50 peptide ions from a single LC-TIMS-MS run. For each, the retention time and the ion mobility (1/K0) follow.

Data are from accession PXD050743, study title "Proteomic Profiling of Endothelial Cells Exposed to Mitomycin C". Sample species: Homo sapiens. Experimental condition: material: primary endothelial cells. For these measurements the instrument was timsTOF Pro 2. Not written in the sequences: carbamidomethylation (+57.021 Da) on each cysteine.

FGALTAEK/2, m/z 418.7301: 15.8 min, 1/K0 0.776
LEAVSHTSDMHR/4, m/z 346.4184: 8.3 min, 1/K0 0.719
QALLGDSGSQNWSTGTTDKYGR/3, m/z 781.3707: 26.0 min, 1/K0 0.941
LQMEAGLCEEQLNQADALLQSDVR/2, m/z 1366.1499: 52.8 min, 1/K0 1.306
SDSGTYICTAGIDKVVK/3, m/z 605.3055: 30.2 min, 1/K0 0.879
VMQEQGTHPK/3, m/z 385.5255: 5.8 min, 1/K0 0.697
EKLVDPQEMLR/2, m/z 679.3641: 30.4 min, 1/K0 0.965
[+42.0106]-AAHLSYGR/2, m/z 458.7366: 14.5 min, 1/K0 0.802
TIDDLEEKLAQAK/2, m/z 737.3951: 30.5 min, 1/K0 1.069
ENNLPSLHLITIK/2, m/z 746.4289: 45.4 min, 1/K0 1.018
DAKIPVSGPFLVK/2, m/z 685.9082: 40.5 min, 1/K0 0.985
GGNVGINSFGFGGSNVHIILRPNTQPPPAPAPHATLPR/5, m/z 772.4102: 47.1 min, 1/K0 1.058
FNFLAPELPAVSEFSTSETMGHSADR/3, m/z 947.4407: 58.7 min, 1/K0 0.987
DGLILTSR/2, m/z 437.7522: 24.6 min, 1/K0 0.792
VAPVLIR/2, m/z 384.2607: 23.9 min, 1/K0 0.756
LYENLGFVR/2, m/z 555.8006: 35.6 min, 1/K0 0.881
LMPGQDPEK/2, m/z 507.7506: 11.0 min, 1/K0 0.840
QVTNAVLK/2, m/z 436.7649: 13.4 min, 1/K0 0.829
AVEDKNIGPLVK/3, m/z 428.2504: 18.4 min, 1/K0 0.754
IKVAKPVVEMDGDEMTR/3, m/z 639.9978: 23.4 min, 1/K0 0.843
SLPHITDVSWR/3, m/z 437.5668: 34.8 min, 1/K0 0.766
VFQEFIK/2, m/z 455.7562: 29.9 min, 1/K0 0.817
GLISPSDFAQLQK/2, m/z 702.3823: 44.2 min, 1/K0 1.003
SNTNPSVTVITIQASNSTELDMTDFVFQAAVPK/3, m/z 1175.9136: 61.6 min, 1/K0 1.178
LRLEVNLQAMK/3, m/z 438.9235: 37.0 min, 1/K0 0.768
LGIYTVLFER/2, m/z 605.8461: 55.4 min, 1/K0 0.916
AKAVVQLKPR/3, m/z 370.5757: 10.1 min, 1/K0 0.722
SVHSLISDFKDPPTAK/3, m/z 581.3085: 28.1 min, 1/K0 0.909
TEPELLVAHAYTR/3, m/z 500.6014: 28.8 min, 1/K0 0.853
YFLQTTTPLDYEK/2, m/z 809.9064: 41.5 min, 1/K0 1.066
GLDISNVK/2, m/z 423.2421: 18.8 min, 1/K0 0.781
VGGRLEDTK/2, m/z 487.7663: 6.7 min, 1/K0 0.830
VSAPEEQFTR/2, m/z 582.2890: 16.4 min, 1/K0 0.877
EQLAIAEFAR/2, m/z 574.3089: 37.5 min, 1/K0 0.900
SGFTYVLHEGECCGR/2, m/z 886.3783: 26.1 min, 1/K0 1.116
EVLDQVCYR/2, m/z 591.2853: 21.0 min, 1/K0 0.896
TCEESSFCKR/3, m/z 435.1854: 7.5 min, 1/K0 0.748
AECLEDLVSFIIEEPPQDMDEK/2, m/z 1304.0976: 61.8 min, 1/K0 1.332
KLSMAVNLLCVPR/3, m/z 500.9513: 45.4 min, 1/K0 0.764
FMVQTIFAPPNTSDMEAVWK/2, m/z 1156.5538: 60.4 min, 1/K0 1.260
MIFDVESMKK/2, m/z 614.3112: 31.2 min, 1/K0 0.921
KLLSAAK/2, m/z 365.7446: 7.7 min, 1/K0 0.747
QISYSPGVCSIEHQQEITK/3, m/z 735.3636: 25.4 min, 1/K0 0.955
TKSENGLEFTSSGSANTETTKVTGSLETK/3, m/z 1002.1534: 25.7 min, 1/K0 1.069
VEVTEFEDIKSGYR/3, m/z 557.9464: 30.0 min, 1/K0 0.844
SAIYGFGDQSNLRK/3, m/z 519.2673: 22.7 min, 1/K0 0.820
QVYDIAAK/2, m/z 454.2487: 15.4 min, 1/K0 0.840
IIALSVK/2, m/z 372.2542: 26.2 min, 1/K0 0.746
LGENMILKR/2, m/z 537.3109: 20.1 min, 1/K0 0.898
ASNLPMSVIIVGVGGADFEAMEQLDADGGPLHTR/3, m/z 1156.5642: 62.1 min, 1/K0 1.107